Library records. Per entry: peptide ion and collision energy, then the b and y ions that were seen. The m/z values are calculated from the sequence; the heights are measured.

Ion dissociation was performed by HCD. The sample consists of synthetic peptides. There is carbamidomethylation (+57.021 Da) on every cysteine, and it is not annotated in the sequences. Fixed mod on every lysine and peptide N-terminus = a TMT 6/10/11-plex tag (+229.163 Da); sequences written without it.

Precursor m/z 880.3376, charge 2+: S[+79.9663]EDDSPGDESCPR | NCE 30
175.119	8	y1
272.172	20	y2
397.169	20	b1
432.202	8	y3
519.234	20	y4
641.238	24	b3
648.277	60	y5
756.265	55	b4
843.297	21	b5
917.378	46	y8
1004.410	100	y9
1112.398	23	b8
1119.437	23	y10

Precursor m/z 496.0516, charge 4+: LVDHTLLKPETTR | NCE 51
175.119	30	y1
276.167	6	y2
343.254	56	b1
347.708	18	b4^2+
377.214	15	y3
398.232	5	b5^2+
442.323	25	b2
480.787	4	y6^2+
506.257	3	y4
537.329	4	y7^2+
557.350	100	b3
593.871	3	y8^2+
603.310	20	y5
694.409	3	b4

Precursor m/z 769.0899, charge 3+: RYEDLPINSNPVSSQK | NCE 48
193.639	4	b1^2+
275.171	1	b2^2+
339.692	16	b3^2+
376.276	32	y1
386.271	11	b1
397.206	100	b4^2+
453.748	15	b5^2+
502.274	29	b6^2+
504.334	11	y2
549.335	2	b2
558.816	4	b7^2+
591.366	11	y3
615.838	5	b8^2+
678.398	28	y4
793.404	38	b4
874.520	5	y6
906.488	7	b5
1003.541	1	b6
1116.625	1	b7

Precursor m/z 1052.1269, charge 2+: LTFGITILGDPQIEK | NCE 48
343.254	100	b1
376.276	57	y1
444.302	68	b2
505.318	27	y2
591.370	32	b3
618.402	16	y3
648.392	89	b4
728.435	2	y11^2+
746.461	4	y4
761.476	26	b5
843.514	26	y5
862.524	20	b6
975.608	3	b7
1015.562	1	y7
1088.692	1	b8
1260.740	1	b10

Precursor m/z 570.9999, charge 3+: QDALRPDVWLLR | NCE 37
175.119	79	y1
288.203	5	y2
358.229	11	b1
401.287	11	y3
407.243	37	b5^2+
449.761	11	y7^2+
473.256	74	b2
513.282	100	b7^2+
544.293	42	b3
562.817	32	b8^2+
587.366	21	y4
619.872	84	y10^2+
655.856	58	b9^2+
657.377	21	b4
677.385	11	y11^2+
686.435	68	y5
712.398	58	b10^2+
768.940	26	b11^2+
801.462	11	y6
898.515	68	y7

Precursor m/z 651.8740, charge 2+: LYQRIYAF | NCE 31
166.086	34	y1
237.123	26	y2
343.254	72	b1
395.742	78	b4^2+
400.187	7	y3
452.284	18	b5^2+
506.318	55	b2
533.816	64	b6^2+
569.335	71	b7^2+
634.376	30	b3
669.372	9	y5
790.477	13	b4
797.430	17	y6
960.494	100	y7
1137.662	8	b7

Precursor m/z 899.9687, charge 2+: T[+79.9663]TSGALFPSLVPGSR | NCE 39
175.119	34	y1
262.151	5	y2
319.172	2	y3
411.184	20	b1
416.225	100	y4
515.294	14	y5
628.378	8	y6
656.285	3	b4
715.410	7	y7
727.323	11	b5
812.462	76	y8
840.407	12	b6
959.531	30	y9
987.475	13	b7
1072.615	19	y10
1143.652	7	y11
1200.674	16	y12
1287.706	25	y13
1388.753	27	y14

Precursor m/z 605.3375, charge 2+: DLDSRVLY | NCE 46
182.081	8	y1
295.165	7	y2
345.197	48	b1
408.724	15	b5^2+
458.281	22	b2
550.335	3	y4
573.308	100	b3
637.367	60	y5
660.340	19	b4
752.394	2	y6
865.478	12	y7

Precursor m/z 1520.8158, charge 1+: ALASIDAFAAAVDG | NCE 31
301.207	18	b1
414.291	26	b2
485.328	31	b3
572.361	37	b4
685.445	24	b5
800.472	100	b6
871.509	70	b7
1018.577	65	b8
1089.614	59	b9
1160.651	46	b10
1231.688	34	b11
1330.757	12	b12
1445.784	9	b13

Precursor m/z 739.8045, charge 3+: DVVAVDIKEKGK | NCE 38
345.197	53	b1
376.276	42	y1
395.781	9	y3^2+
433.297	15	y2
444.266	35	b2
543.334	36	b3
614.371	35	b4
638.931	13	y5^2+
649.908	7	b8^2+
695.473	100	y6^2+
713.440	13	b5
714.429	13	b9^2+
752.987	13	y7^2+
790.555	15	y3
802.521	8	y8^2+
828.466	57	b6
838.040	35	y9^2+
887.574	28	y10^2+
919.598	9	y4
937.108	28	y11^2+
941.551	8	b7